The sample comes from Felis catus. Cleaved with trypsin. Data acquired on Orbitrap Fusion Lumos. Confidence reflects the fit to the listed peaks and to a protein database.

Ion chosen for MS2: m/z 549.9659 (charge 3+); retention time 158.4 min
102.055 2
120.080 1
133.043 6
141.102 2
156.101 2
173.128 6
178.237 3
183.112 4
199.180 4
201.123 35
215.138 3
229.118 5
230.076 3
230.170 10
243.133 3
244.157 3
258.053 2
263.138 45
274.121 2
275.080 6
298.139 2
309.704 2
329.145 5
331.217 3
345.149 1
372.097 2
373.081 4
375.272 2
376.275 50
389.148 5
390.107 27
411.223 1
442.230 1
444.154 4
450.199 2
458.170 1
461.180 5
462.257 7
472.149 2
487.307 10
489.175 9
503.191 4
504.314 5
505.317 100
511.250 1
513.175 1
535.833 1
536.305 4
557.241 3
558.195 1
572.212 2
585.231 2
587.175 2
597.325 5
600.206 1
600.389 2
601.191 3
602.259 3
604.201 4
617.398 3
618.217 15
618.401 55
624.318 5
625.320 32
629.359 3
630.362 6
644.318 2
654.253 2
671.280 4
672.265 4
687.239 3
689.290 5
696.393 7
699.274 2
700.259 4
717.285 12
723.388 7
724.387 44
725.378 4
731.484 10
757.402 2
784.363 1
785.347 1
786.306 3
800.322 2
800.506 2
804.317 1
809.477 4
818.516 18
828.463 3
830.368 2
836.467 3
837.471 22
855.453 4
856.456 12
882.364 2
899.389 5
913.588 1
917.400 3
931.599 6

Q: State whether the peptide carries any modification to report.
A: Yes, the peptide has carbamidomethylation on C3 and a TMT 6/10/11-plex tag on K12.

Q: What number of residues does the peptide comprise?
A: Residues: 12.

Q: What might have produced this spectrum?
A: DIC[Carbamidomethyl]NDVLSLLEK[TMT6plex] (99%)

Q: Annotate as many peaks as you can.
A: 102.055: immonium E; 133.043: immonium C(cam); 201.123: a2; 215.138: internal LE-CO; 229.118: b2; 230.076: internal ND; 230.170: whole tag; 243.133: internal LE; 244.157: y2-H2O²⁺; 274.121: internal IC[Carbamidomethyl]; 275.080: internal C[Carbamidomethyl]N; 309.704: y3²⁺; 329.145: internal NDV; 376.275: y1; 389.148: b3; 390.107: internal C[Carbamidomethyl]ND; 442.230: internal NDVL; 487.307: y2-H2O; 489.175: internal C[Carbamidomethyl]NDV; 503.191: b4; 505.317: y2; 600.206: b5-H2O; 600.389: y3-H2O; 601.191: b5-NH3; 618.217: b5; 618.401: y3; 689.290: a6; 699.274: b6-H2O; 700.259: b6-NH3; 717.285: b6; 731.484: y4; 800.506: y5-H2O; 818.516: y5; 830.368: b7; 899.389: b8-H2O; 913.588: y6-H2O; 917.400: b8; 931.599: y6

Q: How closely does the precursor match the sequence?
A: The theoretical value, m/z 549.9657, yields a relative error of +0.4 ppm.

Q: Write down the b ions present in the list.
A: b2, b3, b4, b5, b6, b7 and b8.